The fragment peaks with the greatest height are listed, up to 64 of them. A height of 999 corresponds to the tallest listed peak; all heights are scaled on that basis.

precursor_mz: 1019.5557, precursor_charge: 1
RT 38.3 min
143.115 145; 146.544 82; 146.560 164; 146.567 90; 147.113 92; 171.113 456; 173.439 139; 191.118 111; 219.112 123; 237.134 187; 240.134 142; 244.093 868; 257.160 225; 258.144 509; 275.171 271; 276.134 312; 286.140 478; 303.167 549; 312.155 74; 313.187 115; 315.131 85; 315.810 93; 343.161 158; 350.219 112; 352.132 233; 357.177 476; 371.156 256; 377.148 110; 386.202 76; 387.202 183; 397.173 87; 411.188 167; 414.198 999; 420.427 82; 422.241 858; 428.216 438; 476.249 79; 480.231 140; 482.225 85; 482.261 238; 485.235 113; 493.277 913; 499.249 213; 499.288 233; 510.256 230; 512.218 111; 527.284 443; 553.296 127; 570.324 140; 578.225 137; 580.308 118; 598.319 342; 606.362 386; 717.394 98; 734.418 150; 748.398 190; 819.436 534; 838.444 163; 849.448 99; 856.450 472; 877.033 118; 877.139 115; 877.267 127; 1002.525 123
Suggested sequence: AVDQIAFQK
Estimated probability: 99%
Runners-up: -
PTMs: none; Chemical formula: C46H74N12O14; Precursor error: +3.6 ppm; Matched intensity: 63%; Backbone bonds with an ion: 7 of 8; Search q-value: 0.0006; From protein: Fanconi anemia group D2 protein (FANCD2, Q9BXW9); Taxon: Homo sapiens
Annotated peaks: y1 (147.113), b2 (171.113), AF-CO internal (191.118), AF internal (219.112), DQ internal (244.093), y2-H2O (257.160), a3 (258.144), y2 (275.171), FQ internal (276.134), b3 (286.140), QIA internal (313.187), VDQ internal (343.161), DQI internal (357.177), a4 (386.202), b4-NH3 (397.173), b4 (414.198), y3 (422.241), DQIA internal (428.216), y4-NH3 (476.249), y4 (493.277), a5 (499.288), b5-NH3 (510.256), b5 (527.284), a6 (570.324), b6-H2O (580.308), b6 (598.319), y5 (606.362), y6-NH3 (717.394), y6 (734.418), y7 (849.448), prec-NH3 (1002.525)

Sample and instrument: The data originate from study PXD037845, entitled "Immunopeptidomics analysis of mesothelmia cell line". The specimen is from Homo sapiens. HLA class I immunopeptidome of a patient-derived epithelioid mesothelioma cell line, explored to find candidate tumor antigens (cancer testis antigens, endogenous retrovirus-derived and modified peptides) for vaccines. HLA-I peptides were immunoprecipitated from one cell line and fractionated into 10 pooled RP-HPLC fractions, each analysed by LC-MS/MS. Protease: none. For these measurements the instrument was Orbitrap Fusion.